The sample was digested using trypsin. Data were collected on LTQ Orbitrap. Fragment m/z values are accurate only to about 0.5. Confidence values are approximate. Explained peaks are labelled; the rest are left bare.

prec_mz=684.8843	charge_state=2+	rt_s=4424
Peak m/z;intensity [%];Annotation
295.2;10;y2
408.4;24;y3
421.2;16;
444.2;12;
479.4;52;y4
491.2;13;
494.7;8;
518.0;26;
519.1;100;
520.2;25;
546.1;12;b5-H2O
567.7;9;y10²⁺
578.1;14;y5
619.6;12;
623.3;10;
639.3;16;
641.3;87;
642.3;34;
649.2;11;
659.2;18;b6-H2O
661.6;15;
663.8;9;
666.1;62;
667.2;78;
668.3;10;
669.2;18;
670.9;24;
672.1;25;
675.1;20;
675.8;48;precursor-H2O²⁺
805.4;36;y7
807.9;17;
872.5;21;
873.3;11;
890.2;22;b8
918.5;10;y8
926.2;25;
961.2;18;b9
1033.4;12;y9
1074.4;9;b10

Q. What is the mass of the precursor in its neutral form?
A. Computed: 1367.754 Da. Method: (m/z − 1.00728) × 2.

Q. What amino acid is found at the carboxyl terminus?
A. Residue: arginine (R).

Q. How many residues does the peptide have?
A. The peptide has 12 residues.

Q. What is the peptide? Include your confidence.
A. YATDLLNVALNR[+6.0201]
ID confidence: high, 99%

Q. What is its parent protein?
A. 3-keto-steroid reductase/17-beta-hydroxysteroid dehydrogenase 7 (Hsd17b7, O88736), residues 198 to 209.

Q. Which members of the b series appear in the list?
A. b8, b9 and b10.